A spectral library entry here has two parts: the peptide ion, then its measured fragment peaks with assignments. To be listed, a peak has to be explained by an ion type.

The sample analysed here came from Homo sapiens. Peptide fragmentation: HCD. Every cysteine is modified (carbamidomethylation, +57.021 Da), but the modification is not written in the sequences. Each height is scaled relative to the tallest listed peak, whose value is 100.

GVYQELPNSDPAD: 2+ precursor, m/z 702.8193
101.071 7 imm. Q
129.102 10 a2
134.045 3 y1
136.076 38 imm. Y
141.103 12 PA-CO internal
157.097 6 b2
169.097 32 PA internal
187.071 2 y2-H2O
205.082 2 y2
212.103 8 PN internal
213.087 3 DP internal
258.108 7 QE internal
284.124 7 y3-H2O
292.129 31 YQ internal
299.135 3 PNS internal
302.135 93 y3
320.160 7 b3
353.182 2 QEL-H2O internal
371.192 6 QEL internal
412.220 2 LPNS internal
414.162 62 PNSD internal
417.162 8 y4
421.171 12 YQE internal
448.220 2 b4
504.195 2 y5
511.215 5 PNSDP internal
534.253 3 YQEL internal
549.267 3 a5
559.249 3 b5-H2O
560.236 2 b5-NH3
577.263 21 b5
582.251 11 PNSDPA internal
662.352 12 a6
672.335 3 b6-H2O
673.323 3 b6-NH3
690.345 25 b6
697.278 3 y7-H2O
698.267 2 y7-NH3
715.290 100 y7
828.373 16 y8
901.442 2 b8
1085.469 2 y10
1103.496 7 b10
Match probability: 0.99

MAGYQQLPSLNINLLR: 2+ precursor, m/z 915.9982
136.075 3 imm. Y
175.089 1 a2
175.118 2 y1
203.085 3 b2
257.124 3 QQ internal
260.105 6 b3
288.201 2 y2
292.128 4 YQ internal
349.151 3 GYQ internal
395.174 7 a4
420.187 4 YQQ internal
423.168 3 b4
515.328 3 y4
534.202 2 b5-NH3
551.228 3 b5
628.412 2 y5
662.253 3 b6-NH3
679.282 4 b6
695.906 3 y12-H2O^2
742.455 5 y6
764.372 2 a7
774.360 2 b7-H2O
775.349 2 b7-NH3
792.367 8 b7
855.531 2 y7
942.573 3 y8
1021.606 1 y9-H2O
1022.598 3 y9-NH3
1039.624 100 y9
1152.707 15 y10
1280.767 13 y11
1391.799 2 y12-NH3
Match probability: 0.99